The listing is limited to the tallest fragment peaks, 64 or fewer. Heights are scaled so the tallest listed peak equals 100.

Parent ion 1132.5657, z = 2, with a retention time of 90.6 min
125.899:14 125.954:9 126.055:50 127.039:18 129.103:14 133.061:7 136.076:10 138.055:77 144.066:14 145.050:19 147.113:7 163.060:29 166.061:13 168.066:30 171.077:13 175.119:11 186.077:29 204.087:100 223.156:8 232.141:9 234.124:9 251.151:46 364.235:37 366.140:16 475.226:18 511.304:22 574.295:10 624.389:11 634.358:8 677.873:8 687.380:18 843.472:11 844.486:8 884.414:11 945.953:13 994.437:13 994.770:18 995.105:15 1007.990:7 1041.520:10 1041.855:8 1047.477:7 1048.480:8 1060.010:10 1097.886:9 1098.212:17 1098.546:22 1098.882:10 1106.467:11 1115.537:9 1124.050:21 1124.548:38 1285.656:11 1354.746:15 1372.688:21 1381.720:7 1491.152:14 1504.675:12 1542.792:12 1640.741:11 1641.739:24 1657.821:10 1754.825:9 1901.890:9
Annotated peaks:
ion	m/z
y1	147.11
y7	884.41
y8	1047.48
y13	1640.74
b2	251.15
b3	364.24
b4	511.30
b5	624.39
y1-H2O	129.10
a2	223.16
p-NH3++	1124.05
imm(Y)	136.08
y8 isotope	1048.48
p-NH3++ isotope	1124.55
Sequences that fit:
- IHLFIHNNVEYHENEVEK 0.90
Elemental formula: C102H150N28O31
Theoretical neutral mass: 2263.1022 Da
Precursor mass error: +6.5 ppm
Share of listed intensity explained: 23%
Bond coverage: 7 of 17
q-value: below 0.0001
Observed mass: 2263.117 Da

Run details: The sample analysed here came from Bombyx mori. Sample details: extract: HILIC glycopeptide enrichment, trypsin in-solution digest. For digestion, trypsin was used. MS instrument: Q Exactive HF | fragmentation: HCD.